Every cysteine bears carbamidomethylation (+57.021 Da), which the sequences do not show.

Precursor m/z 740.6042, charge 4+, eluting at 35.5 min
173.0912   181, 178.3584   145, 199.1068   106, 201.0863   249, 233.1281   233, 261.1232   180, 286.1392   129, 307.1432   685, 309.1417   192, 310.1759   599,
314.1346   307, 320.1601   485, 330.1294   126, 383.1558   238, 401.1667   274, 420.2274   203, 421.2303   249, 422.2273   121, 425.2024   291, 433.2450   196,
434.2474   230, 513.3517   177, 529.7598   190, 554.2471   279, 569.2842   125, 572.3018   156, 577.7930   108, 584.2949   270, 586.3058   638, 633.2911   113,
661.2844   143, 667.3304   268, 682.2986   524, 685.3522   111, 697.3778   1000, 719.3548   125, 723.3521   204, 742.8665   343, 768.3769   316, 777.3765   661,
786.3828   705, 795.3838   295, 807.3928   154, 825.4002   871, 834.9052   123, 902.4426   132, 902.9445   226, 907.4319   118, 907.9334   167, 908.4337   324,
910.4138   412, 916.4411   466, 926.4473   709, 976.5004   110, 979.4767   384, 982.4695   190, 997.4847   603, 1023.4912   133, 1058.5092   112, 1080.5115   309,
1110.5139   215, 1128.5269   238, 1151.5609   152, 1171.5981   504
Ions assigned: y2 +YK at 310.1759 | y3 +D at 425.2024 | y4 +E at 554.2471 | y5 +L at 667.3304 | y6 +T at 768.3769 | y7 +G at 825.4002 | y8 +T at 926.4473 | y9 +A at 997.4847 | y10 +M at 1128.5269 | b9 at 1058.5092 | b9++ at 529.7598 | b10 +L at 1171.5981 | b10++ at 586.3058 | b12++ +PT at 685.3522 | b13++ +D at 742.8665 | b14++ +S at 786.3828 | b15++ +P at 834.9052 | b16++ +Y at 916.4411 | y7-H2O at 807.3928 | y8-H2O at 908.4337 | y9-H2O at 979.4767 | y10-H2O at 1110.5139 | b10-NH3++ at 577.7930 | b14-H2O++ at 777.3765 | b16-H2O++ at 907.4319 | b16-NH3++ at 907.9334 | internal AT at 173.0912 | internal PT at 199.1068 | internal PY-CO at 233.1281 | internal PY at 261.1232 | internal PTD at 314.1346 | internal PTDS at 401.1667 | internal PTDSPY at 661.2844
Putative peptide: KTEQVKDNDLPTDSPYMATGTLEDYK - 99%
Calculated mass: 2958.3804 Da | Precursor error: +2.4 ppm | Intensity explained: 58% | Bonds covered: 15 of 25 | Observed mass: 2958.388 Da | Residues the ladder does not order: K1-D9, P11-T12, Y25-K26

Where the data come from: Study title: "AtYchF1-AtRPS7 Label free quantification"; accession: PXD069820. Sample organism: Arabidopsis thaliana. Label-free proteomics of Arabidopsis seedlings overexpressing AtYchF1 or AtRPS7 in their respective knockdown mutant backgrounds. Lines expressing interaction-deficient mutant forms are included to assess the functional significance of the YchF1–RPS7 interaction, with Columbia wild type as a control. The sample: material: whole seedlings; time: 11 days old. The enzyme used for digestion was trypsin. The instrument in this experiment was Orbitrap Fusion Lumos; ions were fragmented by HCD.